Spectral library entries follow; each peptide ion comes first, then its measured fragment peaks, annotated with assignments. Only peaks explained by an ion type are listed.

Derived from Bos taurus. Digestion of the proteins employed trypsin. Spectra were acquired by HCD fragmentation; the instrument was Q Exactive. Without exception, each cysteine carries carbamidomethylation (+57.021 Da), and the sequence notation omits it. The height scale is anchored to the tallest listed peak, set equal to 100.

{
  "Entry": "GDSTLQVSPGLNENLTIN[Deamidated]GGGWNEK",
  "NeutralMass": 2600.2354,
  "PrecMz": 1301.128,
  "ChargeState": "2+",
  "mzs": [242.149,284.161,343.122,390.195,430.232,456.208,474.220,602.280,683.337,684.329,701.345,747.342,770.371,771.355,788.385,862.364,907.443,975.449,1055.533,1076.505,1292.605,1303.632,1432.684,1546.710,1716.822,1796.839,1813.897,1883.867,1900.923,1999.951],
  "intensities": [15,8,13,10,7,20,12,13,16,17,31,40,19,10,31,47,14,22,10,35,16,10,8,18,11,10,100,13,88,18],
  "label": ["int. LQ","int. VSP","b4-H2O+","y3+","int. STLQ","b5-H2O+","b5+","b6+","b7-H2O+","b7-NH3+","b7+","y7+","b8-H2O+","b8-NH3+","b8+","y8+","y17++","y9+","b11+","y10+","precursor-NH3++","y12+","y13+","y14+","y16+","y17-NH3+","y17+","y18-NH3+","y18+","y19+"]
}
Estimated probability: 0.99

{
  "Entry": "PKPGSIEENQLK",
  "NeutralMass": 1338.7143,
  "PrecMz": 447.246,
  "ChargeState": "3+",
  "mzs": [147.113,226.155,242.113,258.145,260.196,281.671,355.201,372.152,502.299,549.279,557.790,613.336,631.341,742.375,760.383],
  "intensities": [46,33,18,22,21,10,16,13,34,11,12,20,70,37,100],
  "label": ["y1+","b2+","int. PGS","int. GSI","y2+","b6-H2O++","b7++","int. ENQ","y4+","y10-NH3++","y10++","y5-H2O+","y5+","y6-H2O+","y6+"]
}
Estimated probability: 0.99